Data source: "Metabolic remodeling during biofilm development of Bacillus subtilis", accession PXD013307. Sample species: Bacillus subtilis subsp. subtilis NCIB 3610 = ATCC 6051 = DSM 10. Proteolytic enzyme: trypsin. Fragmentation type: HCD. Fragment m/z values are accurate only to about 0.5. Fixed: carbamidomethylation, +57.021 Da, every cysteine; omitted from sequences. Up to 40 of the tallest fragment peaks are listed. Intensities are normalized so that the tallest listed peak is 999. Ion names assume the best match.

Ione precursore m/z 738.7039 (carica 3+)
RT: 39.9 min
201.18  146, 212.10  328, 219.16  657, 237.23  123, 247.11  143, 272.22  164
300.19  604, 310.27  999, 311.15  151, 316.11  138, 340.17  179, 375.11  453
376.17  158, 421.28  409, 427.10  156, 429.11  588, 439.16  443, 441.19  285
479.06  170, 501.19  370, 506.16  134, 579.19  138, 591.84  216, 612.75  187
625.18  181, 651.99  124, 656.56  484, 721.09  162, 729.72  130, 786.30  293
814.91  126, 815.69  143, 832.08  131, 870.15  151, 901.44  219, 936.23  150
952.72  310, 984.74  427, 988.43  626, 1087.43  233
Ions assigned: 501.19 = y4+ | 786.30 = y7+ +GLD | 901.44 = y8+ +D | 988.43 = y9+ +S | 1087.43 = y10+ +V | 612.75 = y11++ +H | 814.91 = y15++ | 936.23 = y17++ +NQ | 984.74 = y18++ +P | 656.56 = y18+++ | 247.11 = b2+ +FV | 219.16 = a2+ | 316.11 = a3+
Interpretation: FVPNQAM[+15.9949]SVHVSDGLDVNIR
Assignment confidence: 99%
Modified residues: oxidation on M7 | Chemical formula: C95H152N28O31S | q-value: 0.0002 | Measured neutral mass: 2213.090 Da | Order not shown by the fragments: F1-V2, N4-Q5, A6-V9, G14-D16, V17-R20